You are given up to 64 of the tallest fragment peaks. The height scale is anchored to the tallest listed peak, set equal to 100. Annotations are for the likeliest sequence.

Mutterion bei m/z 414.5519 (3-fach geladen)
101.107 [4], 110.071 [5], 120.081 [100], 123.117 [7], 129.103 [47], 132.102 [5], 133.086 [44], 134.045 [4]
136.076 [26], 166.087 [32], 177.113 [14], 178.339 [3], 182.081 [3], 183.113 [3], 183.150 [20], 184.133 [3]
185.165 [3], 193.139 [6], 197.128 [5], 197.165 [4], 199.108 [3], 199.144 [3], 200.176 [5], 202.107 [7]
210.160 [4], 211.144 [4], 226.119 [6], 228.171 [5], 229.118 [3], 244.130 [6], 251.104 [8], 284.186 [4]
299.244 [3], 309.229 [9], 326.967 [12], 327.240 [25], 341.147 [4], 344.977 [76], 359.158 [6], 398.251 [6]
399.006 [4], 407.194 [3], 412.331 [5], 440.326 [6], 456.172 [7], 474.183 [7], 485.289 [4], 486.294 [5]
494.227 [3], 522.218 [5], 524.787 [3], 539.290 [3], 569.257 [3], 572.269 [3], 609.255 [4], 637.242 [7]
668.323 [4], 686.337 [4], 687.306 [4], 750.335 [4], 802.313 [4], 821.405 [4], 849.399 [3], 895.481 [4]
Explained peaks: y1 at 166.087; y4 at 572.269; y5 at 687.306; b2 at 228.171; b3 at 327.240; b4 at 440.326; b2-18 at 210.160; b2-17 at 211.144; b3-18 at 309.229; b8-18 at 895.481; a1 at 101.107; a2 at 200.176; a3 at 299.244; a4 at 412.331; int. DDK at 359.158; int. KDY at 407.194; int. DDKD at 474.183; int. DKDY at 522.218; immonium F at 120.081; immonium Y at 136.076
Best match: KVVLDDKDYF (99%)
Mods: none; Elemental formula: C58H88N12O18; Calculated monoisotopic mass: 1240.6340 Da; Explained intensity: 40%; Bond coverage: 6 of 9; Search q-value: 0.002; Cleavage: one end was not made by the enzyme

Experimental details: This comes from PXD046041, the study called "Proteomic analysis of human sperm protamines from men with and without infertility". The sample was taken from Homo sapiens. Sample conditions: material: sperm; extract: acid-extracted protamines, gel bands of protamine 1 and 2. The digest was prepared with chymotrypsin. Spectra were acquired on Orbitrap Fusion Lumos.